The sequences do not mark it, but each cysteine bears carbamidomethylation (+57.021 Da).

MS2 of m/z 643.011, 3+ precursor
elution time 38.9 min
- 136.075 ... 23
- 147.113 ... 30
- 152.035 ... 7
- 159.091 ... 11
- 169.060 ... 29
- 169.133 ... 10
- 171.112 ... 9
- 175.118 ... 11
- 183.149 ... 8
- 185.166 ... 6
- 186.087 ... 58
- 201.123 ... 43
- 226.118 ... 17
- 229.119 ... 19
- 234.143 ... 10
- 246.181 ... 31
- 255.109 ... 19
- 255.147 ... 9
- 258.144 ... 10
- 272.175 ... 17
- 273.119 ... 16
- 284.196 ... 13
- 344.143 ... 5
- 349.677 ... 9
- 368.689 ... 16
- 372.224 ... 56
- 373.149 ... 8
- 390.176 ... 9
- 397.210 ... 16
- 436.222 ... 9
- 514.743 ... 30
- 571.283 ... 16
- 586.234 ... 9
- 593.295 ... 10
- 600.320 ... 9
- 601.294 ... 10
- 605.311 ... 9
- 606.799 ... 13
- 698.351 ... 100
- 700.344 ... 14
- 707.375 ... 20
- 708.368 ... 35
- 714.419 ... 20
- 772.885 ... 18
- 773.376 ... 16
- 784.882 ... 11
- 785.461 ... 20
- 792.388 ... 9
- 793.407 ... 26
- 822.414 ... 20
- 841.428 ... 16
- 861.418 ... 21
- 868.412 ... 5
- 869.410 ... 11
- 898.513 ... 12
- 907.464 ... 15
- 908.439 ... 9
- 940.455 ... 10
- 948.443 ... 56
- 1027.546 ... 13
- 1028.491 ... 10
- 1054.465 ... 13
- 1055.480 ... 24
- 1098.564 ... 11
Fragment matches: 147.113 y1, 246.181 y2, 600.320 y10^2+, 772.885 y13^2+, 822.414 y14^2+, 907.464 y16^2+, 605.311 y16^3+, 171.112 b2, 284.196 b3, 841.428 b15^2+
Proposed peptide: IGLVETDKNDRPIDDVK
Certainty: 99%
PTMs: none; Chemical formula: C82H139N23O30; Calculated mass: 1926.0058 Da; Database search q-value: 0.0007; Neutral mass: 1926.011 Da; Stretches of unproven order: E5-D7, K8-D15

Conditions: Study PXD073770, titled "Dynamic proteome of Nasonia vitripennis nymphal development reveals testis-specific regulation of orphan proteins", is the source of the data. The biological material was derived from Nasonia vitripennis. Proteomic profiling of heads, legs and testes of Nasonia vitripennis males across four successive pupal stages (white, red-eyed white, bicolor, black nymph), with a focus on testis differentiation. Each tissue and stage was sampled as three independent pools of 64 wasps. Protein cleavage by trypsin. Instrument of acquisition: Q Exactive HF.